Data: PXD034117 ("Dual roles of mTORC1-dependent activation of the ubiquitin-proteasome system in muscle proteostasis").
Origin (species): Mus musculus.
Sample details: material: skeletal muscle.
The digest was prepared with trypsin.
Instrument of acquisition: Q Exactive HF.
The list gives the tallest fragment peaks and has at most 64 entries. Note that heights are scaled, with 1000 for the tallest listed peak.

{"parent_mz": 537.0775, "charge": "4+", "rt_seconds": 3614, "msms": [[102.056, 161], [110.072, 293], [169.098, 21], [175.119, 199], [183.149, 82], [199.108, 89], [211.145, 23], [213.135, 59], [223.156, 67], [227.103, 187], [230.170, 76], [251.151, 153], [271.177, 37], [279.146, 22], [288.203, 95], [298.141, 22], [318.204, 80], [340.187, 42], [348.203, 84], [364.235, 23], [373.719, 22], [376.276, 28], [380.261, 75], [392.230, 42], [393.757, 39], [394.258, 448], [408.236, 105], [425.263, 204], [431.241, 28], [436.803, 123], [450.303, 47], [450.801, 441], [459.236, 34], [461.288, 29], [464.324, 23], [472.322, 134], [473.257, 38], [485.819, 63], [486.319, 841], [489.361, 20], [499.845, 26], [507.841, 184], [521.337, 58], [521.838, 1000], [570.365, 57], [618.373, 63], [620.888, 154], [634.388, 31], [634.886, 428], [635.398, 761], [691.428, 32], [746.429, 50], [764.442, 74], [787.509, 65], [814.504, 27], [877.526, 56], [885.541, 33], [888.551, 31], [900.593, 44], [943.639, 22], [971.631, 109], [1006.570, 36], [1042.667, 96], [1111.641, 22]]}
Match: [TMT6plex]-AK[TMT6plex]EIAAPELEPLHLR
Posterior probability: 99%
Molecular formula: C92[13C]8H167N23[15N]2O26
Precursor mass error: +4.0 ppm
Matched intensity: 84%
Cleavages seen: 11 of 14
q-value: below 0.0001
From protein: Titin (Ttn, A2ASS6)
Organism: Mus musculus
Order taken from the database: A1-E3, P11-L12
Peak assignments:
| m/z | ion |
|---|---|
| 102.056 | Imm-E |
| 110.072 | Imm-H |
| 169.098 | internal AP |
| 175.119 | y1 |
| 183.149 | internal PL-CO |
| 199.108 | internal PE-CO |
| 211.145 | internal PL |
| 213.135 | y3 2+ |
| 223.156 | internal LH-CO |
| 227.103 | internal PE |
| 230.170 | cleaved tag |
| 251.151 | internal LH |
| 271.177 | y2-NH3 |
| 288.203 | y2 |
| 298.141 | internal APE |
| 318.204 | y5 2+ |
| 340.187 | internal PEL |
| 348.203 | internal PLH |
| 364.235 | internal LHL |
| 373.719 | y6-H2O 2+ |
| 394.258 | b3 2+ |
| 408.236 | y3-NH3 |
| 425.263 | y3 |
| 450.801 | b4 2+ |
| 461.288 | internal PLHL |
| 486.319 | b5 2+ |
| 521.838 | b6 2+ |
| 570.365 | b7 2+ |
| 618.373 | y5-NH3 |
| 634.886 | b8 2+ |
| 635.398 | y5 |
| 691.428 | b9 2+ |
| 746.429 | y6-H2O |
| 764.442 | y6 |
| 787.509 | b3 |
| 877.526 | y7 |
| 900.593 | b4 |
| 943.639 | a5 |
| 971.631 | b5 |
| 1006.570 | y8 |
| 1042.667 | b6 |